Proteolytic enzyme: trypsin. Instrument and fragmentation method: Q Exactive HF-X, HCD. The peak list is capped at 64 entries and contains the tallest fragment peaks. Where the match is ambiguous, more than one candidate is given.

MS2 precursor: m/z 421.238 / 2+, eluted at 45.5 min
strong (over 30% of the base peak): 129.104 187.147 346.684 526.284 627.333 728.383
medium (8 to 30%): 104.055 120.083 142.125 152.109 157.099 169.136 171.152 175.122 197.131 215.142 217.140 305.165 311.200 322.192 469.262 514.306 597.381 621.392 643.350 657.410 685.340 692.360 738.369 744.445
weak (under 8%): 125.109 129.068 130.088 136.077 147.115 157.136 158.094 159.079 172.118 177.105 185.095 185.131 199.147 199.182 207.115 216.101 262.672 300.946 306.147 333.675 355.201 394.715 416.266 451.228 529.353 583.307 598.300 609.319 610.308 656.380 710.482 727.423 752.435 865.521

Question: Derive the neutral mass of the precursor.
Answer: The value is 840.461 Da, the product of (m/z − 1.00728) and 2.

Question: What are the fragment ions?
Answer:
175.122	y1
322.192	y2
469.262	y3
526.284	y4
627.333	y5
728.383	y6
215.142	b2
158.094	y1-NH3
305.165	y2-NH3
609.319	y5-H2O
610.308	y5-NH3
197.131	b2-H2O
355.201	b4-H2O
187.147	a2
159.079	int TG
306.147	int TGF
120.083	imm(F)

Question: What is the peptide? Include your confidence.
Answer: LTTGFFR
Certainty: 0.99

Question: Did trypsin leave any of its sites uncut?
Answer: No.

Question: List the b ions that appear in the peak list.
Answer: b2.